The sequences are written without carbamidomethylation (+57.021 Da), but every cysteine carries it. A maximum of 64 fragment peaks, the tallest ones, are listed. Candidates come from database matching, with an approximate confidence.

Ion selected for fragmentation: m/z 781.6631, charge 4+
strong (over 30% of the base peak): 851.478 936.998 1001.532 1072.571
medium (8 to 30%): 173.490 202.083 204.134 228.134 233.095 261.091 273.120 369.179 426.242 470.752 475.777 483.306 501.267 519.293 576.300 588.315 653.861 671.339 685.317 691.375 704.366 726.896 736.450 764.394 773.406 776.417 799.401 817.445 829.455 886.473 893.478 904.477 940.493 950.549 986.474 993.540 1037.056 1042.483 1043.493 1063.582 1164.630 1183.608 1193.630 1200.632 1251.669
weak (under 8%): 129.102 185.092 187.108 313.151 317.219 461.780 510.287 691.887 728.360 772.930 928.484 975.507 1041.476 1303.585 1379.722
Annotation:
- 204.134: y2
- 317.219: y3
- 576.300: y6
- 704.366: y7
- 817.445: y8
- 904.477: y9
- 1001.532: y10
- 501.267: y10++
- 1072.571: y11
- 1200.632: y12
- 228.134: b3
- 483.306: b5
- 736.450: b8
- 851.478: b9
- 426.242: b9++
- 950.549: b10
- 475.777: b10++
- 519.293: b11++
- 691.375: b15++
- 726.896: b16++
- 129.102: y1-H2O
- 187.108: y2-NH3
- 886.473: y9-H2O
- 1183.608: y12-NH3
- 799.401: y16-NH3++
- 510.287: b11-H2O++
- 1193.630: b13-H2O
- 653.861: b14-H2O++
- 185.092: internal-PS
- 273.120: internal-QSG
- 369.179: internal-PGVD
Best match: GGIRVPGVDVSSSLGAGSVEVQAPSLQSGDIGK 99%
Modified residues: none
Cleavages seen: 17 of 32
Neutral mass: 3122.623 Da

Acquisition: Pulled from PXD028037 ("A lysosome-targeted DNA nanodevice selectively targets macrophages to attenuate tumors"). The sample is from Mus musculus. Digestion was done with trypsin. The peptide ions were fragmented by HCD; the mass spectrometer was Orbitrap Fusion Lumos.